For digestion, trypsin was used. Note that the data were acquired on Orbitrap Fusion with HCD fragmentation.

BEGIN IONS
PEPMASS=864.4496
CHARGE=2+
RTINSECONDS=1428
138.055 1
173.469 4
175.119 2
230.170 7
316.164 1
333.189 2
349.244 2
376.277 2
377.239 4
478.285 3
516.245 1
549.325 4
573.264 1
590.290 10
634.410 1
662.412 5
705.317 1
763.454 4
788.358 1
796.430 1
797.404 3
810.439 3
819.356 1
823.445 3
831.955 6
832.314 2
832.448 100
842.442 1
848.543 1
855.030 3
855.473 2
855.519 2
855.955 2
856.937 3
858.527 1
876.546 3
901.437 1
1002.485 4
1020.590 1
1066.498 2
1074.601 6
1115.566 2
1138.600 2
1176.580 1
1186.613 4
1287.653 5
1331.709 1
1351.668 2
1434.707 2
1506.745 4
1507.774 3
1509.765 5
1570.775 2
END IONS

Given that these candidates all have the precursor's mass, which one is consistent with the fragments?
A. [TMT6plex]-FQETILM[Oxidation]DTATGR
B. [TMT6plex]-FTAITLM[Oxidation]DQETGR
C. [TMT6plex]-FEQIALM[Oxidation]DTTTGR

The answer is B, [TMT6plex]-FTAITLM[Oxidation]DQETGR.

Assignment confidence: confident
What each peak is: [(175.119, "y(1)"), (333.189, "y(3)"), (590.290, "y(5)"), (705.317, "y(6)"), (1066.498, "y(9)"), (1351.668, "y(12)"), (377.239, "b(1)"), (478.285, "b(2)"), (549.325, "b(3)"), (662.412, "b(4)"), (763.454, "b(5)"), (876.546, "b(6)"), (1138.600, "b(8)"), (316.164, "y(3)-NH3"), (573.264, "y(5)-NH3"), (788.358, "y(7)-CH4SO"), (901.437, "y(8)-CH4SO"), (1002.485, "y(9)-CH4SO"), (1115.566, "y(10)-CH4SO"), (1186.613, "y(11)-CH4SO"), (1287.653, "y(12)-CH4SO"), (858.527, "b(6)-H2O"), (1074.601, "b(8)-CH4SO"), (1331.709, "b(10)-CH4SO"), (349.244, "a(1)"), (634.410, "a(4)"), (848.543, "a(6)"), (832.448, "precursor-CH4SO²⁺"), (230.170, "whole tag")]